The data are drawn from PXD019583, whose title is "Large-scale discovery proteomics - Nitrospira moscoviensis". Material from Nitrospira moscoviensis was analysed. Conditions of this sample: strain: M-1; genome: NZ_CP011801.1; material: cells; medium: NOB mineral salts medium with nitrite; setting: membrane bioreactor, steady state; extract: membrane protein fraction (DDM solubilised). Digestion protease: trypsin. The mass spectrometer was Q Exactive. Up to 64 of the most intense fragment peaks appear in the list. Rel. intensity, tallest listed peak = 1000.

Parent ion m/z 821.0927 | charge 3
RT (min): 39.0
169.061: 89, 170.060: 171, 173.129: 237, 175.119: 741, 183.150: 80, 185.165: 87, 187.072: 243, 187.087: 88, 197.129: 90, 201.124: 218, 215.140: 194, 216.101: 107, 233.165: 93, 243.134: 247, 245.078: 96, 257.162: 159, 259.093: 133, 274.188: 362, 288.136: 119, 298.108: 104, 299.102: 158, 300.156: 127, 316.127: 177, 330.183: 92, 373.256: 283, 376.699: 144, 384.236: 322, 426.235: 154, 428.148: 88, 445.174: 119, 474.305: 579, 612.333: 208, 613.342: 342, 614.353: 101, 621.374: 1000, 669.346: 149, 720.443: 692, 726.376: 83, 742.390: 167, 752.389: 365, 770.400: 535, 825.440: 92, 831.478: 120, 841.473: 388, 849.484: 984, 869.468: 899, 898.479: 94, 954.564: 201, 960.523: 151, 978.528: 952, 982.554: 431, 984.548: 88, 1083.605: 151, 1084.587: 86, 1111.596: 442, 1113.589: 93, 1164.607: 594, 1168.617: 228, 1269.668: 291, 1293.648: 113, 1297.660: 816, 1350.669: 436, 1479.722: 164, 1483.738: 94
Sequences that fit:
1) RLNPMGTVLEGEWEEVFTVVR (prob. 99%)
Mods: none; Chemical formula: C110H173N29O33S; Calculated mass: 2460.2471 Da; Matched intensity: 86%; Cleavages seen: 17 of 20; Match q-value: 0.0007; Neutral mass: 2460.256 Da; Specificity: one end was not made by the enzyme
Explained peaks: 175.119 y1 +R; 274.188 y2 +V; 373.256 y3 +V; 474.305 y4 +T; 621.374 y5 +F; 720.443 y6 +V; 849.484 y7 +E; 978.528 y8 +E; 1164.607 y9 +W; 1293.648 y10 +E; 1350.669 y11 +G; 1479.722 y12 +E; 384.236 b3 +RLN; 612.333 b5 +PM; 669.346 b6 +G; 770.400 b7 +T; 869.468 b8 +V; 982.554 b9 +L; 1111.596 b10 +E; 1168.617 b11 +G; 1297.660 b12 +E; 1483.738 b13 +W; 257.162 y2-17; 831.478 y7-18; 960.523 y8-18; 752.389 b7-18; 376.699 b7-18^2+; 426.235 b8-18^2+; 841.473 a8; 954.564 a9; 1083.605 a10; 1269.668 a12; 169.061 int EG-18; 173.129 int TV-28; 187.072 int EG; 201.124 int TV; 215.140 int LE-28; 243.134 int LE; 259.093 int EE; 288.136 int EW-28; 300.156 int LEG; 316.127 int EW; 445.174 int EWE